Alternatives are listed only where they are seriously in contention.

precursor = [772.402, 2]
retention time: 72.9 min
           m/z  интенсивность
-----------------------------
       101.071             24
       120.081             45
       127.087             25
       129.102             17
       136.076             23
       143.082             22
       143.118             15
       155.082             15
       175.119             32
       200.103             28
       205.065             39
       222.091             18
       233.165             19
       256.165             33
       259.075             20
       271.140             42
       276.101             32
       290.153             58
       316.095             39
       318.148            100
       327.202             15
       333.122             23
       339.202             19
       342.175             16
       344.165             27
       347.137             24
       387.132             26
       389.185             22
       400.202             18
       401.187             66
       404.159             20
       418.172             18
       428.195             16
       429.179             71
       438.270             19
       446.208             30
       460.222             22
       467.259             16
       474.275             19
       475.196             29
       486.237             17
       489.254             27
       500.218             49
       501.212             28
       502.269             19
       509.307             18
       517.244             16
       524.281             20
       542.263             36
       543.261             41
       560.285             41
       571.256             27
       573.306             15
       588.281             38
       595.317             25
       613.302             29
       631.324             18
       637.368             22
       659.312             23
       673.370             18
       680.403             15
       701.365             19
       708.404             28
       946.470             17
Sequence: AAQM(+15.99)GILALM(+15.99)VHEK (prob. 90%)
Modified residues: oxidation on M4 and oxidation on M10
Formula: C66H114N18O20S2
Backbone bonds with an ion: 7 of 13
Observed mass: 1542.789 Da
Peak labels: y5 659.31, b2 143.08, b3 271.14, b4 418.17, b5 475.20, b6 588.28, b7 701.37, y1-H2O 129.10, y5-CH4SO 595.32, y6-CH4SO 708.40, b6-CH4SO 524.28, b6-NH3 571.26, b7-CH4SO 637.37, a6 560.29, a7 673.37, Q immonium 101.07

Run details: Material from Phaeodactylum tricornutum was analysed. The proteins had been digested by trypsin. The instrument was Q Exactive HF, and the fragmentation method was HCD.